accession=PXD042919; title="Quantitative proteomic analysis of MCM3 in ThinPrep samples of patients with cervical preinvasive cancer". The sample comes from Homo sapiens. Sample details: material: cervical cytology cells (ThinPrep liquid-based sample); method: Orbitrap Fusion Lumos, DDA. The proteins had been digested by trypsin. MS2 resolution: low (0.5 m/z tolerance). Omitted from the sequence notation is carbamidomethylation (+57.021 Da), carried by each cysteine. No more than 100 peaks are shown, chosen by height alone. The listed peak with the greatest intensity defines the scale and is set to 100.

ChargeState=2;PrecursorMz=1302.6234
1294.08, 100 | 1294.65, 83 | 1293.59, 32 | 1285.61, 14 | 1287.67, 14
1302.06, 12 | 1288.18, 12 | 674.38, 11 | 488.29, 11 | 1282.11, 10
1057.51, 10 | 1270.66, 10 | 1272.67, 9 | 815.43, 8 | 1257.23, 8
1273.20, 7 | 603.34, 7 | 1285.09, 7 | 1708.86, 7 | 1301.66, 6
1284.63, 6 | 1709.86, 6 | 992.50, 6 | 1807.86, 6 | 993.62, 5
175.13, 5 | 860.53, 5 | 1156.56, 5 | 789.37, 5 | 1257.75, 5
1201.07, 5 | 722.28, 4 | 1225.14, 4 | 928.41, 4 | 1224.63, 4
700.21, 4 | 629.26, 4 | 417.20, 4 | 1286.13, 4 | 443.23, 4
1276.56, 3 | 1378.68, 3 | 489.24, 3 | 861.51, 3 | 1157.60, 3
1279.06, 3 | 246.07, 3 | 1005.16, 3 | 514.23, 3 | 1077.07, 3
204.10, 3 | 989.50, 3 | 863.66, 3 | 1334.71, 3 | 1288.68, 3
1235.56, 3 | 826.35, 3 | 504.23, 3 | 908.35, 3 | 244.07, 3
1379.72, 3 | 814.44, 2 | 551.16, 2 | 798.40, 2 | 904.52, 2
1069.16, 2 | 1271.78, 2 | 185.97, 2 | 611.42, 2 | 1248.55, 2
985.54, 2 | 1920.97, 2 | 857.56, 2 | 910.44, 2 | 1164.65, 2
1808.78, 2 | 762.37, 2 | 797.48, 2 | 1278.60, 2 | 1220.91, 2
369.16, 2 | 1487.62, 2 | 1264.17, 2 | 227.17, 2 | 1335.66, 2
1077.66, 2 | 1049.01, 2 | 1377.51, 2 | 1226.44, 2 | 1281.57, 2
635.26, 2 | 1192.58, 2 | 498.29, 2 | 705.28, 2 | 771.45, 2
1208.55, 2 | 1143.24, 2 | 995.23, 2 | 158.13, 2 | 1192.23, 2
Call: GFSCGSAIVGGGKRGAFSSVSMSGGAGR (0.99)
Modifications: only the fixed ones
Monoisotopic mass: 2603.2333 Da
Precursor error: -0.4 ppm
Bond coverage: 9 of 27
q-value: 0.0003
Source protein: Keratin, type II cytoskeletal 4 (KRT4, P19013)
Location: 14-41
Observed mass: 2603.232 Da
Residues the ladder does not order: G1-C4, G5-S6, A7-V9, G10-R14, G15-V20, G24-G27
Identified fragments: prec-H2O++ (1294.08) | y(14)+ (1270.66) | y(19)-NH3+ (1708.86) | y(19)-NH3+ 13C (1709.86) | y(20)-NH3+ (1807.86) | y(1)+ (175.13) | y(8)+ (722.28) | y(5)+ (417.20) | y(22)++ (1005.16) | y(24)++ (1077.07) | y(19)++ (863.66) | b(14)+ (1334.71) | y(6)+ (504.23) | y(14)+ 13C (1271.78) | y(21)-NH3+ (1920.97) | y(20)-NH3+ 13C (1808.78) | b(8)-H2O+ (762.37) | b(14)+ 13C (1335.66) | y(7)+ (635.26)